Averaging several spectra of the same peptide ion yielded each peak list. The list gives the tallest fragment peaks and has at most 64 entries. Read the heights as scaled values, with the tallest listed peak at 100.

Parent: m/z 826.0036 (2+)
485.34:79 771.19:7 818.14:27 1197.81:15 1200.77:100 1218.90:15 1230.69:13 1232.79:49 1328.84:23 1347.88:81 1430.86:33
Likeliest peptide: [iTRAQ8plex]-NLGLENVGVK[iTRAQ8plex]
Probability: 0.60
Interpreted peaks: 1200.77 b9, 1232.79 y9

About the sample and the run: The sample is from Arabidopsis thaliana. Acquired with CID fragmentation. Low-resolution MS/MS; allow 0.5 m/z on fragment masses.